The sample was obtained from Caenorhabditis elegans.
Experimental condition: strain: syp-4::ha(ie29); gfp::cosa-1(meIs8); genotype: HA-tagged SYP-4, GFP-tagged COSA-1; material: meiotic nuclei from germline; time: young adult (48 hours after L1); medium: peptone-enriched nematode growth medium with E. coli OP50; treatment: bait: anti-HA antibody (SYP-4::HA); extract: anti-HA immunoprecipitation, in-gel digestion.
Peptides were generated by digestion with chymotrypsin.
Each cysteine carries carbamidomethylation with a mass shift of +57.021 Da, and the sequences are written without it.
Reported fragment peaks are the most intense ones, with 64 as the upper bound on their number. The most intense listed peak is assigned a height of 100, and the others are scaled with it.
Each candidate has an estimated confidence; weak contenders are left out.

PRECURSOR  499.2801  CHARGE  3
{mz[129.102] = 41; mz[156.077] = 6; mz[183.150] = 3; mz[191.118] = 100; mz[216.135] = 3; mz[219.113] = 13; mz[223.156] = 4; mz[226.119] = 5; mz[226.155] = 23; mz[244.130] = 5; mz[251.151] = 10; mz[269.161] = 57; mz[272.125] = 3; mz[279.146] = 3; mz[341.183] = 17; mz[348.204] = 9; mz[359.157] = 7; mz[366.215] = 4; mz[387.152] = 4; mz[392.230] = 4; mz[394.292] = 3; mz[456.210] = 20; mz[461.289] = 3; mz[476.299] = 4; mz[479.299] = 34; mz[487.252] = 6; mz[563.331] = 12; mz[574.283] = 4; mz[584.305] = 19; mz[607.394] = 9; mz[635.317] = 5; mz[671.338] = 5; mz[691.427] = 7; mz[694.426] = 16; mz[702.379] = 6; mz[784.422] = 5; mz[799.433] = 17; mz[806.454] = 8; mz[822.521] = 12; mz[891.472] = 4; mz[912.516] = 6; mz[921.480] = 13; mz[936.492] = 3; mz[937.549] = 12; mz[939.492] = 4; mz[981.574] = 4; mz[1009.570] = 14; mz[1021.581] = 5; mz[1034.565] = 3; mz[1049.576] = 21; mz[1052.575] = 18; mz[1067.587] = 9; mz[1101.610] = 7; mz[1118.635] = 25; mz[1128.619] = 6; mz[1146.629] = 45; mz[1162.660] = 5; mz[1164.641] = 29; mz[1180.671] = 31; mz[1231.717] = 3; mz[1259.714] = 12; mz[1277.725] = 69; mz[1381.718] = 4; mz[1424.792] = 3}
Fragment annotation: {"y2": 269.16, "y4": 479.30, "y5": 607.39, "y6": 694.43, "y7": 822.52, "y8": 937.55, "y9": 1052.58, "y10": 1180.67, "y11": 1277.73, "y12": 1424.79, "b2": 219.11, "y2-18": 251.15, "y4-18": 461.29, "y9-18": 1034.57, "y10-18": 1162.66, "y11-18": 1259.71, "a2": 191.12, "KS internal": 216.14, "PK internal": 226.16, "KD internal": 244.13, "PKD internal": 341.18, "PIH internal": 348.20, "KDD internal": 359.16, "PKDD internal": 456.21, "KPIH internal": 476.30, "KDDK internal": 487.25, "PKDDK internal": 584.31, "PKDDKS internal": 671.34}
Potential peptides:
  AFPKDDKSKPIHL - 98%
Calculated monoisotopic mass: 1494.8195 Da | Mass error: -0.7 ppm | Intensity explained: 60% | Cleavages seen: 10 of 12 | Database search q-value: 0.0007 | Protein: Large ribosomal subunit protein uL3 (rpl-3, P50880) | Organism: Caenorhabditis elegans | Observed mass: 1494.818 Da | Stretches of unproven order: P10-I11, H12-L13